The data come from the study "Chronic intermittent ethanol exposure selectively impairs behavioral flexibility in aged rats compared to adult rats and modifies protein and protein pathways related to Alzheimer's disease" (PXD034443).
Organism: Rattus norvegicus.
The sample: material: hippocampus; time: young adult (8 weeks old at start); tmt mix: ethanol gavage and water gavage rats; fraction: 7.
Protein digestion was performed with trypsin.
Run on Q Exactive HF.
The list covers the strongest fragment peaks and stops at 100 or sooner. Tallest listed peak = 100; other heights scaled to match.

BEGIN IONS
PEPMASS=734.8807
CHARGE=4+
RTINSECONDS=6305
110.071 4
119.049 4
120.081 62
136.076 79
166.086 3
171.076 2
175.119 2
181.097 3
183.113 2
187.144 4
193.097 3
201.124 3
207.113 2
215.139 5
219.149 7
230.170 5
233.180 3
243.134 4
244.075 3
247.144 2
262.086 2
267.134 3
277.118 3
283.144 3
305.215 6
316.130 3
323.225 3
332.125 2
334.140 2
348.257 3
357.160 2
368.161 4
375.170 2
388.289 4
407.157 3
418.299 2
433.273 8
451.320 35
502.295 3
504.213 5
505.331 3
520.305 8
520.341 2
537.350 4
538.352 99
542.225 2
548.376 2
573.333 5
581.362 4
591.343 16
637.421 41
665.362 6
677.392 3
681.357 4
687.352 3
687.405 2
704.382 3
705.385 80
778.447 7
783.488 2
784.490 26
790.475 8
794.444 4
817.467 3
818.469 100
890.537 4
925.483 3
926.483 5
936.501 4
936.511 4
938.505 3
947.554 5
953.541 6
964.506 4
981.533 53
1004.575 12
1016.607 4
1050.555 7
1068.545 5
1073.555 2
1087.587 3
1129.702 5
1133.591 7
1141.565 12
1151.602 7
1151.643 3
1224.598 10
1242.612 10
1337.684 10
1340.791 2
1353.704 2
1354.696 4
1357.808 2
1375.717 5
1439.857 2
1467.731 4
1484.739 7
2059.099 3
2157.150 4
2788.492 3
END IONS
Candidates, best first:
- (+304.21)-QSANLYC(+57.02)TLEVDSFGYFVSK(+304.21) (confidence 99%)
Molecular formula: C121[13C]14H204N26[15N]4O40S | Matched intensity: 79% | Cleavages seen: 17 of 19 | Organism: Rattus norvegicus | Residues the ladder does not order: L9-E10, D12-S13
Fragment matches: 120.081 is imm. F, 136.076 is imm. Y, 187.144 is internal TL-CO, 215.139 is internal TL, 219.149 is internal FV-CO, 243.134 is internal LE, 244.075 is internal C(+57.02)T-H2O, 247.144 is internal FV, 262.086 is internal C(+57.02)T, 305.215 is tag ion, 357.160 is internal C(+57.02)TL-H2O, 368.161 is internal FGY, 375.170 is internal C(+57.02)TL, 407.157 is internal DSFG, 433.273 is b1, 451.320 is y1, 502.295 is b2-H2O, 504.213 is internal C(+57.02)TLE, 520.305 is b2, 520.341 is y2-H2O, 538.352 is y2, 573.333 is b3-H2O, 591.343 is b3, 637.421 is y3, 677.392 is a4, 705.385 is b4, 784.490 is y4, 790.475 is a5, 818.469 is b5, 947.554 is y5, 953.541 is a6, 964.506 is b6-NH3, 981.533 is b6, 1004.575 is y6, 1141.565 is b7, 1151.643 is y7, 1224.598 is b8-H2O, 1242.612 is b8, 1337.684 is b9-H2O, 1353.704 is y9, 1484.739 is b10